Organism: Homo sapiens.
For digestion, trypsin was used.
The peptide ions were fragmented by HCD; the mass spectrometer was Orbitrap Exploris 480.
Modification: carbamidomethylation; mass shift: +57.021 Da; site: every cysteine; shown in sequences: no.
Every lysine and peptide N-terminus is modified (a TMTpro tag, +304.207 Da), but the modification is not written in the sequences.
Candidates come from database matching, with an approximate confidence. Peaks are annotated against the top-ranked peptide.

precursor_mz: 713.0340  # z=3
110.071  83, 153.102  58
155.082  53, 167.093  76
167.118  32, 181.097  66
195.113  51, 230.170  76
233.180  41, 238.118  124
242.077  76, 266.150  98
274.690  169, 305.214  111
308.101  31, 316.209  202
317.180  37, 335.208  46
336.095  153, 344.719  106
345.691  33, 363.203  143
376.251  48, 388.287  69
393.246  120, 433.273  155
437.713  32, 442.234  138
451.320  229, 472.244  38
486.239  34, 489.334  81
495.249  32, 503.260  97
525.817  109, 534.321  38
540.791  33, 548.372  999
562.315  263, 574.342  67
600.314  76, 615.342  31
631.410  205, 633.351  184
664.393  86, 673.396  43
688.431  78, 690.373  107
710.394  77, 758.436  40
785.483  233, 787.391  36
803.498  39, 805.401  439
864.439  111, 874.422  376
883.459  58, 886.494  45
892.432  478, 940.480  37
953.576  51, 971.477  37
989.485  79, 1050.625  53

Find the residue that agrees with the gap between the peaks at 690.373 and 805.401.
The gap is 115.028, which matches aspartate (D), residue mass 115.027.

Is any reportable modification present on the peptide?
Yes. Modification entry: phosphorylation on T13.

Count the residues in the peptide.
15 residues.

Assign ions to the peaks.
m/z 451.32: y1
m/z 548.37: y2
m/z 274.69: y2(2+)
m/z 883.46: y5
m/z 442.23: y5(2+)
m/z 433.27: b1
m/z 562.32: b2
m/z 633.35: b3
m/z 690.37: b4
m/z 805.40: b5
m/z 892.43: b6
m/z 989.49: b7
m/z 631.41: y3-H3PO4
m/z 316.21: y3-H3PO4(2+)
m/z 688.43: y4-H3PO4
m/z 344.72: y4-H3PO4(2+)
m/z 785.48: y5-H3PO4
m/z 393.25: y5-H3PO4(2+)
m/z 953.58: y7-H3PO4
m/z 1050.63: y8-H3PO4
m/z 525.82: y8-H3PO4(2+)
m/z 574.34: y9-H3PO4(2+)
m/z 615.34: b3-H2O
m/z 787.39: b5-H2O
m/z 874.42: b6-H2O
m/z 971.48: b7-H2O
m/z 534.32: a2
m/z 864.44: a6
m/z 155.08: internal PG
m/z 167.12: internal PP-CO
m/z 195.11: internal PP
m/z 266.15: internal PPA
m/z 336.10: internal PGT[+79.9663]
m/z 363.20: internal PPPA
m/z 305.21: intact tag

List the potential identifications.
QEAGDSPPPAPGT[+79.9663]PK
Confidence in the match: secure, 99%

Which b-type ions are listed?
b1, b2, b3, b4, b5, b6 and b7.

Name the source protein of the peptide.
Transcription initiation factor TFIID subunit 6 (TAF6, P49848), residues 648 to 662.

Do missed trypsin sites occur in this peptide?
The peptide contains none.

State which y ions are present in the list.
y1, y2 and y5.